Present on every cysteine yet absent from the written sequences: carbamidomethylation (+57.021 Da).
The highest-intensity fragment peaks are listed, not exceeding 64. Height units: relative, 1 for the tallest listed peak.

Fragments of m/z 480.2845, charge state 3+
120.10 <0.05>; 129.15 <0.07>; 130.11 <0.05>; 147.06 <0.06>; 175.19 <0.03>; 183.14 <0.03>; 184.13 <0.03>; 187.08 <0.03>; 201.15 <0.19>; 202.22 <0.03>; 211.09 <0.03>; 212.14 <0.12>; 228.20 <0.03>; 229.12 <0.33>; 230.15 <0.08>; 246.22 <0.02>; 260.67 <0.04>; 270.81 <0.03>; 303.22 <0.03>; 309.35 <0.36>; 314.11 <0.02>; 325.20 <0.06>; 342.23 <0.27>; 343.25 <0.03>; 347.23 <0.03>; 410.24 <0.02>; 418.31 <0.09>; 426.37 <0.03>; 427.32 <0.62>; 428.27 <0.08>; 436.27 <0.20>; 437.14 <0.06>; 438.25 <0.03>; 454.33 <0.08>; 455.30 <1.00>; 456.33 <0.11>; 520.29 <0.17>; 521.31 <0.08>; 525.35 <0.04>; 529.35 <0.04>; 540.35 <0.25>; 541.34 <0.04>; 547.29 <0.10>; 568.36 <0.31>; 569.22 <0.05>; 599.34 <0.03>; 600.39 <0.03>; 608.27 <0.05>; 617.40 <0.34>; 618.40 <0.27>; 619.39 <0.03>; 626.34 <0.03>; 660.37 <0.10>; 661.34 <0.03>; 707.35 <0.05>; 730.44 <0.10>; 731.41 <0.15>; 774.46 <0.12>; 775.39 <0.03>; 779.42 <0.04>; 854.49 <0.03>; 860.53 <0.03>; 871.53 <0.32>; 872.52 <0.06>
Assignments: 147.06 y1, 246.22 y2, 325.20 b3-NH3, 342.23 b3, 347.23 y3, 418.31 y4, 427.32 a4 or y8-H2O^2+, 436.27 y8^2+, 455.30 b4, 456.33 b4 iso1, 529.35 y5-H2O, 540.35 a5 or y10-H2O^2+, 547.29 y5, 568.36 b5, 569.22 b5 iso1, 660.37 y6, 661.34 y6 iso1, 774.46 y7, 775.39 y7 iso1, 779.42 b7, 854.49 y8-NH3, 871.53 y8, 872.52 y8 iso1
Peptide call: RANLIPNLEATVK (99%)
Modified residues: none; Elemental formula: C63H111N19O19; Calculated monoisotopic mass: 1437.8304 Da; Precursor error: +0.9 ppm; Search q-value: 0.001; Neutral mass: 1437.832 Da; Order taken from the database: R1-N3

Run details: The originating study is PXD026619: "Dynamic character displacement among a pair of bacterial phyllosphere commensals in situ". Species in the dataset: Rhizobium sp. Leaf68 and Sphingomonas sp. Leaf257. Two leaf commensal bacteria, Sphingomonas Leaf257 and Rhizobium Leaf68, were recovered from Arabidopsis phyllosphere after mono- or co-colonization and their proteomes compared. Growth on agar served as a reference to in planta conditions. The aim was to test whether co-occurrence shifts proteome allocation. Proteins were cut into peptides with trypsin. Instrument used: Orbitrap Fusion. Fragmentation used: HCD. Fragment tolerance: 0.5 m/z.